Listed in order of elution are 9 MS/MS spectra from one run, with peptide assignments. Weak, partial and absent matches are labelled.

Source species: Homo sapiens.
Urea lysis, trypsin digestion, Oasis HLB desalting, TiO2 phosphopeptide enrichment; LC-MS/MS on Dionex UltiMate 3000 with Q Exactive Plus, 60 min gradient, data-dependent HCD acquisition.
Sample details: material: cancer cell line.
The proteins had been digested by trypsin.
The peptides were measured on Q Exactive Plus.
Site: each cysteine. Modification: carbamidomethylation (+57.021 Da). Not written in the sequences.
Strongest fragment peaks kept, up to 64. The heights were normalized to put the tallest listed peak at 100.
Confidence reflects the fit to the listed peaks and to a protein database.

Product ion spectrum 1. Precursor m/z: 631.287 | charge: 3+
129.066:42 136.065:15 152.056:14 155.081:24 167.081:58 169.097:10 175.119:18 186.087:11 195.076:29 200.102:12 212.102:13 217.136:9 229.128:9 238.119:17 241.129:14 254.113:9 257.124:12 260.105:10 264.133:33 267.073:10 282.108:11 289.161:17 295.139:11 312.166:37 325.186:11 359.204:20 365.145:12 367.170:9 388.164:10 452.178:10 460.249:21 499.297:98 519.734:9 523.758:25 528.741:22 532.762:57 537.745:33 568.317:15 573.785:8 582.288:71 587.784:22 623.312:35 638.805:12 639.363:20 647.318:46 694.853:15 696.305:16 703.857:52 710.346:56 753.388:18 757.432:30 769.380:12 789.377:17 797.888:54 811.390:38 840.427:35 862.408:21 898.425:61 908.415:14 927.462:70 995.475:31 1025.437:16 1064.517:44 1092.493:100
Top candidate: AGAGMITQHSSNAS[Phospho]PINR (secure)
Source protein: SAFB-like transcription modulator (SLTM, Q9NWH9); Residues: 989-1006
Fragment annotation: b2 129.066 | y1 175.119 | internal GAG 186.087 | b3 200.102 | a4 229.128 | b4 257.124 | internal AGM 260.105 | y2 289.161 | internal PIN 325.186 | internal TQH 367.170 | b5 388.164 | y4 499.297 | y10-H3PO4++ 532.762 | y5-H3PO4 568.317 | y12-H3PO4++ 647.318 | y12++ 696.305 | y13-H3PO4++ 703.857 | y14-H3PO4++ 769.380 | y15-H3PO4++ 797.888 | y8-H3PO4 840.427 | y9-H3PO4 927.462 | y9 1025.437 | y10-H3PO4 1064.517

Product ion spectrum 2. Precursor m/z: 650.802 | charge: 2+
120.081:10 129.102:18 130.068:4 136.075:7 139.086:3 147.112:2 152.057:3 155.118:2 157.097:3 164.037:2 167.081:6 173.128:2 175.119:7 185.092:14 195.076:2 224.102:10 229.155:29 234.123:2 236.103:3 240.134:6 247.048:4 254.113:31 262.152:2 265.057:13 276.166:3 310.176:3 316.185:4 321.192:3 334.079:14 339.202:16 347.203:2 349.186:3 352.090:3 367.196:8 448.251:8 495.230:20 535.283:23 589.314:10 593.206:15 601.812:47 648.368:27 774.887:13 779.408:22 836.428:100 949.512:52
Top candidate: S[Phospho]PSLGMLSTATR (probable)
Source protein: Genetic suppressor element 1 (GSE1, Q14687); Residues: 10-21
Fragment annotation: internal PS-CO 157.097 | b2-H3PO4 167.081 | y1 175.119 | internal PS 185.092 | b2-H2O 247.048 | b3-H3PO4 254.113 | b2 265.057 | y2 276.166 | b3-H2O 334.079 | y3 347.203 | b3 352.090 | b4-H3PO4 367.196 | y4 448.251 | y5 535.283 | parent-H3PO4++ 601.812 | y6 648.368 | y7 779.408 | y8 836.428 | y9 949.512

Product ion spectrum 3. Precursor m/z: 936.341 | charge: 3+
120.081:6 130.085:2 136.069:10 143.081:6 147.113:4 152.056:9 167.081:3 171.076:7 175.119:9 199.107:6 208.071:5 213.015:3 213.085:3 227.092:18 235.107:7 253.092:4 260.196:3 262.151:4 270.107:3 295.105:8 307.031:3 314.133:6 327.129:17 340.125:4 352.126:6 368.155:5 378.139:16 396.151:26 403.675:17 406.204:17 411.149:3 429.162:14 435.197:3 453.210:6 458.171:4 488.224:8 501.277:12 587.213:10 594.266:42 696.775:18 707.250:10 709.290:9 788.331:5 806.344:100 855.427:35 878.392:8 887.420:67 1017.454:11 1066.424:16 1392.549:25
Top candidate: [Gln->pyro-Glu]-QNS[Phospho]TPESDYDNTPNDMEPDGMGSSR (outside chance); or [Gln->pyro-Glu]-QNST[Phospho]PESDYDNTPNDMEPDGMGSSR (outside chance); or [Gln->pyro-Glu]-QNSTPESDY[Phospho]DNTPNDMEPDGMGSSR (outside chance); or [Gln->pyro-Glu]-QNSTPESDYDNT[Phospho]PNDMEPDGMGSSR (outside chance)
The doubt is over which residue is modified.
Source protein: ARF GTPase-activating protein GIT2 (GIT2, Q14161); Residues: 584-608
Fragment annotation, assuming the first: y1 175.119 | internal TP 199.107 | b2-H2O 208.071 | internal PD 213.085 | y2 262.151 | internal PDG 270.107 | b3-H3PO4 295.105 | internal PES 314.133 | internal PND 327.129 | b4-H3PO4 396.151 | y8++ 403.675 | y4 406.204 | internal PESD 429.162 | internal PNDM 458.171 | internal PNDME 587.213 | y6 594.266 | y13++ 696.775 | internal PESDYD 707.250 | y7 709.290 | y8-H2O 788.331 | y8 806.344 | y10 1066.424 | y13 1392.549

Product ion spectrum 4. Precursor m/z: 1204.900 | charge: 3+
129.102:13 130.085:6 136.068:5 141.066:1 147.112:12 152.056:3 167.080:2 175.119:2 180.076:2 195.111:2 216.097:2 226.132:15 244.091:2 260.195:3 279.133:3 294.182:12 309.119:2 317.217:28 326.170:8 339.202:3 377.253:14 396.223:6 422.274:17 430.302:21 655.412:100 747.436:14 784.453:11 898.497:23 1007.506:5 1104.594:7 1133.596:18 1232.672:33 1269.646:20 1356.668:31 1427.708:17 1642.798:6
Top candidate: KPPVPLDWAEVQS[Phospho]QGEETNASDQQNEPQLGLK (probable)
Source protein: SUMO-activating enzyme subunit 2 (UBA2, Q9UBT2); Residues: 277-308
Fragment annotation: y1-H2O 129.102 | y1-NH3 130.085 | y1 147.112 | internal PP 195.111 | internal TN 216.097 | internal DQ 244.091 | y2 260.195 | internal PPV 294.182 | y3 317.217 | internal PLD 326.170 | internal PQL 339.202 | internal PQLG 396.223 | b4 422.274 | y4 430.302 | y6 655.412 | b7 747.436 | y7 784.453 | y8 898.497 | b10 1133.596 | b11 1232.672 | y11 1269.646 | y12 1356.668 | y13 1427.708 | y15 1642.798

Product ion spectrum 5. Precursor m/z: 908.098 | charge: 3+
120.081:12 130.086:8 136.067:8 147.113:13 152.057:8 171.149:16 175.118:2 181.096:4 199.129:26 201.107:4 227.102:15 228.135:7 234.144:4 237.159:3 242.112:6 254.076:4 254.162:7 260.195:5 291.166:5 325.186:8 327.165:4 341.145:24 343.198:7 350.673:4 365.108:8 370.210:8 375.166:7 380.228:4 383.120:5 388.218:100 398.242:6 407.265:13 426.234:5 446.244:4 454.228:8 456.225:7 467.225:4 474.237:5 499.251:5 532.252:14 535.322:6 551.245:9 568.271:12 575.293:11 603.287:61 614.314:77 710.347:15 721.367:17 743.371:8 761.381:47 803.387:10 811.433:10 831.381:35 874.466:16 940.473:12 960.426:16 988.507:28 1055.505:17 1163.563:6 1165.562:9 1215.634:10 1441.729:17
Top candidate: VVGSMPTAGSAGS[Phospho]VPENLNLFPEPGSK (probable); or VVGSMPTAGS[Phospho]AGSVPENLNLFPEPGSK (outside chance)
The doubt is over which residue is modified.
Source protein: Stromal membrane-associated protein 2 (SMAP2, Q8WU79); Residues: 228-254
Fragment annotation, assuming the first: Imm-F 120.081 | y1-NH3 130.086 | y1 147.113 | a2 171.149 | internal PE 227.102 | internal NL 228.135 | y2 234.144 | internal PGS 242.112 | y3 291.166 | b4-H2O 325.186 | internal PTAG 327.165 | internal PEN 341.145 | b4 343.198 | y4-H2O 370.210 | internal VGSM 375.166 | y4 388.218 | a5 446.244 | internal PENL 454.228 | b5-H2O 456.225 | b5 474.237 | y5-H2O 499.251 | internal PENLN 568.271 | y6 614.314 | y13++ 721.367 | b8 743.371 | y7 761.381 | y8 874.466 | y9 988.507 | y11 1215.634 | y13 1441.729

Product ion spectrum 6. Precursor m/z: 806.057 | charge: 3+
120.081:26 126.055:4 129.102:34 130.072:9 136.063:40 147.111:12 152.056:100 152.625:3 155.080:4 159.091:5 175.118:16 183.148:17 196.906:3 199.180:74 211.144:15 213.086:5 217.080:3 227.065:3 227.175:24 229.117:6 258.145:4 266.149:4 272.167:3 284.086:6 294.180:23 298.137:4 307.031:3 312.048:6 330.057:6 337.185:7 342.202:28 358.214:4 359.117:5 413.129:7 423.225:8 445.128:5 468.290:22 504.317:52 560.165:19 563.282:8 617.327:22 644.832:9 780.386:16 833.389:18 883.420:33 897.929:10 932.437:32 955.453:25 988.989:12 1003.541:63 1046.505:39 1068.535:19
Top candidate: LLDLS[Phospho]WTESCKPTATEPLFK (favoured); or LLDLSWTES[Phospho]CKPTATEPLFK (outside chance); or LLDLSWT[Phospho]ESCKPTATEPLFK (outside chance)
The doubt is over which residue is modified.
Source protein: Protein mono-ADP-ribosyltransferase PARP4 (PARP4, Q9UKK3); Residues: 1284-1303
Fragment annotation, assuming the first: Imm-F 120.081 | y1-H2O 129.102 | y1 147.111 | Imm-W 159.091 | internal PL-CO 183.148 | a2 199.180 | internal PL 211.144 | internal ES 217.080 | b2 227.175 | internal LD 229.117 | y2 294.180 | b3 342.202 | internal PLF 358.214 | y4 504.317 | y15++ 897.929 | y17-H3PO4++ 988.989 | y9 1003.541 | y18-H3PO4++ 1046.505

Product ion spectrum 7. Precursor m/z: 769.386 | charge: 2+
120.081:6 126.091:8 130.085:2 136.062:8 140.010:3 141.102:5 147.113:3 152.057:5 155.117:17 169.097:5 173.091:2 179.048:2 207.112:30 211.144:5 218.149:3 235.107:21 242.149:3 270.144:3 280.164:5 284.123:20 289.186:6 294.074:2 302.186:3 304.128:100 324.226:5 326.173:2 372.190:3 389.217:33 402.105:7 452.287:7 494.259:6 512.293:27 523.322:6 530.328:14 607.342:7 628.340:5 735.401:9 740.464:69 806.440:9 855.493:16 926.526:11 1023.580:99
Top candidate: SFS[Phospho]LPADPILQAAK (probable)
Source protein: Protein phosphatase 1 regulatory subunit 3G (PPP1R3G, B7ZBB8); Residues: 84-97
Fragment annotation: Imm-F 120.081 | y1-NH3 130.085 | internal PA-CO 141.102 | y1 147.113 | internal PA 169.097 | a2 207.112 | internal LP 211.144 | y2 218.149 | b2 235.107 | internal LQ 242.149 | internal PAD 284.123 | y3 289.186 | b3-H3PO4 304.128 | internal PIL 324.226 | b3 402.105 | internal PILQ 452.287 | internal PADPI 494.259 | y10++ 512.293 | internal PILQA 523.322 | y5 530.328 | internal PADPIL 607.342 | y7 740.464 | y8 855.493 | y9 926.526 | y10 1023.580

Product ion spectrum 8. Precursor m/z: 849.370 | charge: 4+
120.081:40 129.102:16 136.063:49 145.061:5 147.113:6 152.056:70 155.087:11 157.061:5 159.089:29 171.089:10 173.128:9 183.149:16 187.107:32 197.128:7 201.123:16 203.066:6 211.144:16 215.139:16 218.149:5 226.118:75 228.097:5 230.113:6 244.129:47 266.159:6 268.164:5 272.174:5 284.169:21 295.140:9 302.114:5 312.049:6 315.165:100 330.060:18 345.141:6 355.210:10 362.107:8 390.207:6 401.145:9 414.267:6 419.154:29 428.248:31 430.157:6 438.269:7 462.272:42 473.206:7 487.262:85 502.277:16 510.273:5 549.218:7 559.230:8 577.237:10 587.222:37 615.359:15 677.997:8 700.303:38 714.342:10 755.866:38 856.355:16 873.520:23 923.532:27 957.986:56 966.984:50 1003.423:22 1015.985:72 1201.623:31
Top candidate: SS[Phospho]FDWLTGSSTDPLVDHTS[Phospho]PSSDSLLFAHK (outside chance); or S[Phospho]SFDWLTGSSTDPLVDHTS[Phospho]PSSDSLLFAHK (outside chance); or SSFDWLT[Phospho]GSSTDPLVDHTS[Phospho]PSSDSLLFAHK (outside chance); or SSFDWLTGS[Phospho]STDPLVDHTS[Phospho]PSSDSLLFAHK (outside chance)
The doubt is over which residue is modified.
Fragment annotation, assuming the first: Imm-F 120.081 | y1-H2O 129.102 | y1 147.113 | b2-H3PO4 157.061 | Imm-W 159.089 | y2-H2O 266.159 | y2 284.169 | y3 355.210 | b4-H3PO4 419.154 | y4 502.277 | y5 615.359 | y18++ 1015.985 | y11 1201.623

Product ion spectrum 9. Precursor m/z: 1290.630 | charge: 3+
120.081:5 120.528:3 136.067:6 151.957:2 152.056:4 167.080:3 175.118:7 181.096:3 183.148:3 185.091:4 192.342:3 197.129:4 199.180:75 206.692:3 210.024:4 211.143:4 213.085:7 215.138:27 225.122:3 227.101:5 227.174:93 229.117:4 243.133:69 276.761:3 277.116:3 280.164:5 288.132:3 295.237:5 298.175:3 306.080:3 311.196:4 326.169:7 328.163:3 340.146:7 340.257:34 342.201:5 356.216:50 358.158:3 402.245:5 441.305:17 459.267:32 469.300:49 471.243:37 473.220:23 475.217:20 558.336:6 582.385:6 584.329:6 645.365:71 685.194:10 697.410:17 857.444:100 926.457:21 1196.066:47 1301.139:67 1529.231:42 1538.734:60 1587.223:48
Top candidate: LILELDPTFEPIPTHMNALGSQANGSVS[Phospho]PDSVGGGLR (probable)
Source protein: Tensin-3 (TNS3, Q68CZ2); Residues: 705-741
Fragment annotation: Imm-F 120.081 | y1 175.118 | internal PI-CO 183.148 | internal DP-CO 185.091 | a2 199.180 | internal PI 211.143 | internal DP 213.085 | internal LE-CO 215.138 | internal LE-H2O 225.122 | internal EP 227.101 | b2 227.174 | internal LD 229.117 | internal LE 243.133 | internal FE 277.116 | internal LDP 326.169 | internal ELD-H2O 340.146 | b3 340.257 | internal ILE 356.216 | internal ELD 358.158 | y4 402.245 | a4 441.305 | y5 459.267 | b4 469.300 | internal LELD 471.243 | internal PTFE 475.217 | y6 558.336 | b5 582.385 | y7 645.365 | b6 697.410 | y9 857.444 | y10-H3PO4 926.457 | y25-H3PO4++ 1196.066 | y27-H3PO4++ 1301.139 | y31++ 1587.223